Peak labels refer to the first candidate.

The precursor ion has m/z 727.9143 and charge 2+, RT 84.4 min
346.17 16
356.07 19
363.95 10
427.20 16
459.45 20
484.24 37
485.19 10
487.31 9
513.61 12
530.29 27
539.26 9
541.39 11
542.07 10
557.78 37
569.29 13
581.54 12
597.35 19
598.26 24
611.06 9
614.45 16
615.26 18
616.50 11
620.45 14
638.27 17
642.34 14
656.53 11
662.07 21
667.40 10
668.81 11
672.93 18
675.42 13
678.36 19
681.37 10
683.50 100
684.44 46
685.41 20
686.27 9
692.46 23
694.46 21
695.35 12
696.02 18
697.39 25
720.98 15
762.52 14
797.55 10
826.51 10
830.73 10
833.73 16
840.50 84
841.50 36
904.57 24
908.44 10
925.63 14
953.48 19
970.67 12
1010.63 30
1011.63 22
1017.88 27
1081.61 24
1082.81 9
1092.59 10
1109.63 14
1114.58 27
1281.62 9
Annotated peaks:
  530.29 y4
  363.95 y6^2
  840.50 y7
  953.48 y8
  1010.63 y9
  1081.61 y10
  541.39 y10^2
  615.26 b6
  826.51 b8
  1109.63 b11
  356.07 b3-H2O
  427.20 b4-H2O
  484.24 b5-H2O
  597.35 b6-H2O
  908.44 b9-NH3
  1092.59 b11-NH3
  346.17 y2 or a3
  485.19 b5-H2O+i
  841.50 y7+i
  1011.63 y9+i
  1082.81 y10+i
Rank 1: EMLAGLNPVAIK[Carbamyl]R (prob. 90%)
PTMs: carbamylation on K12
Molecular formula: C63H111N19O18S
Calculated mass: 1453.8075 Da
Precursor error: +4.5 ppm
Intensity explained: 36%
Cleavages seen: 8 of 12
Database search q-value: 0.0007
Neutral mass: 1453.814 Da
Order taken from the database: E1-L3, A10-I11, K12-R13

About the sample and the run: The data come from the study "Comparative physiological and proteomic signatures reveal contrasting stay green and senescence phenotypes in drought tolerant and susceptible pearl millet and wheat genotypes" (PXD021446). The study's record names Triticum aestivum and [Pennisetum] glaucum subsp. monodii. Comparative physiological and proteomic study of drought stress responses in drought-tolerant and susceptible genotypes of pearl millet (843-22B, ICTP8203) and wheat (White Fife, TRI 5630). Roots, leaves and seeds were collected from well-watered control and drought-stressed plants with four biological replicates per condition to define stay-green and senescence proteome signatures. The sample: extract: total protein, SDS-PAGE pre-fractionated, in-gel tryptic digest. The digesting enzyme was trypsin. Recorded with CID fragmentation (instrument: LTQ Orbitrap Elite). The fragment scans are low resolution (about ±0.5 m/z).